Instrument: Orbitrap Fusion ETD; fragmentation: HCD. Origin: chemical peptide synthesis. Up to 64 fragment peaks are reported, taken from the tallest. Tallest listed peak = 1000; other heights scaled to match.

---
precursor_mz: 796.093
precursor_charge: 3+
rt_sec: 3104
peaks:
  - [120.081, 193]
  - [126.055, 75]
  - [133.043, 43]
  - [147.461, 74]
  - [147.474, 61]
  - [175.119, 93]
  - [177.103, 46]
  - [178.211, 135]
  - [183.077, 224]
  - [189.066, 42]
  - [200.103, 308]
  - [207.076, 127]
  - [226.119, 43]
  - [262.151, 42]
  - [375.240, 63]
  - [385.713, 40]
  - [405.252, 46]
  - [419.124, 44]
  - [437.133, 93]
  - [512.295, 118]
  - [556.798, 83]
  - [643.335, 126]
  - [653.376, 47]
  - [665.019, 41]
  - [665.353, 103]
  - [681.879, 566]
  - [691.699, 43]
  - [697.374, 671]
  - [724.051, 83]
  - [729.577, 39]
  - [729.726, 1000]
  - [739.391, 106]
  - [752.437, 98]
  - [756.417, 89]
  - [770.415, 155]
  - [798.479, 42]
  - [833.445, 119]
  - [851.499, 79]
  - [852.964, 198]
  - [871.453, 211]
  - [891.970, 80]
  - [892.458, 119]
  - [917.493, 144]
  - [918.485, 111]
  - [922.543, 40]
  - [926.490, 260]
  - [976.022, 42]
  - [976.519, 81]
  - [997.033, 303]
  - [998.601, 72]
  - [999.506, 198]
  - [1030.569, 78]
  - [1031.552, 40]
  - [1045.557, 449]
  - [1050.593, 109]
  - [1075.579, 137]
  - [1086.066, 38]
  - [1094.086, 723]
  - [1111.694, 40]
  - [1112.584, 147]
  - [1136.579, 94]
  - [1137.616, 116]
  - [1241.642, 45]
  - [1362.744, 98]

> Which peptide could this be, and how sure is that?
AQPPPISLNNLELQDLMHISR
Certainty: 99%

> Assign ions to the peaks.
175.119 → y1
262.151 → y2
375.240 → y3
512.295 → y4
643.335 → y5
756.417 → y6
871.453 → y7
999.506 → y8
1112.584 → y9
556.798 → y9²⁺
1241.642 → y10
891.970 → y15²⁺
997.033 → y17²⁺
1045.557 → y18²⁺
697.374 → y18³⁺
1094.086 → y19²⁺
729.726 → y19³⁺
200.103 → b2
739.391 → y6-NH3
183.077 → b2-NH3
405.252 → internal PPPI
892.458 → y15²⁺ isotope